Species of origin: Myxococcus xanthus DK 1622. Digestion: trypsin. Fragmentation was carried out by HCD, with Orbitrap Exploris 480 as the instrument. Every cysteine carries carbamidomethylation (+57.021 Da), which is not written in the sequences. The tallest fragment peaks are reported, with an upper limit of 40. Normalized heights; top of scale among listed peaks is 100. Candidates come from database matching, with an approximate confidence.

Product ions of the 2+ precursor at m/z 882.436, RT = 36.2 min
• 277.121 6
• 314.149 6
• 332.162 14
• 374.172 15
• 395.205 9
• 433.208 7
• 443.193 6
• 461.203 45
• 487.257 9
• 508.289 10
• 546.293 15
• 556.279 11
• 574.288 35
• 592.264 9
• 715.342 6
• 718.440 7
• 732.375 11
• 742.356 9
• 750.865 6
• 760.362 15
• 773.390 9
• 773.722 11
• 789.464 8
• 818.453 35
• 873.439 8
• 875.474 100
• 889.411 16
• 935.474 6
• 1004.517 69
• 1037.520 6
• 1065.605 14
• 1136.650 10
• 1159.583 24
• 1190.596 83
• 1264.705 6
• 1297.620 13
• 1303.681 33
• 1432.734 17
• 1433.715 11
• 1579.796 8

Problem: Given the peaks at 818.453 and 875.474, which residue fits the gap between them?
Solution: Difference 57.021, in line with glycine (G) (residue mass 57.021).

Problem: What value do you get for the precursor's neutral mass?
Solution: Subtract 1.00728 from the m/z and multiply the result by 2: 1762.857 Da.

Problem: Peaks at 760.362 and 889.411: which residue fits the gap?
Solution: Here the gap is 129.049, a match for glutamate (E) with its residue mass of 129.043.

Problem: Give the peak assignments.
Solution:
m/z 277.12: internal-FE
m/z 314.15: b3-18
m/z 332.16: b3
m/z 374.17: internal-PFE
m/z 395.21: y3
m/z 433.21: a4
m/z 443.19: b4-18
m/z 461.20: b4
m/z 487.26: internal-PFEL
m/z 508.29: y4
m/z 546.29: a5
m/z 556.28: b5-18
m/z 574.29: b5
m/z 732.38: a6
m/z 742.36: b6-18
m/z 760.36: b6
m/z 818.45: y8
m/z 873.44: precursor-18(2+)
m/z 875.47: y9
m/z 889.41: b7
m/z 1004.52: y10
m/z 1190.60: y11
m/z 1303.68: y12
m/z 1432.73: y13
m/z 1579.80: y14

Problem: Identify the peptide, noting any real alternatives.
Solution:
#1 SPFELWEGPGGVLYGR [0.90]
Likely co-fragmented peptide: ELADAQAYLAGLYPLR, 2+, precursor 882.47. Ions: y7 789.46, y9 1065.61, y10 1136.65, y11 1264.71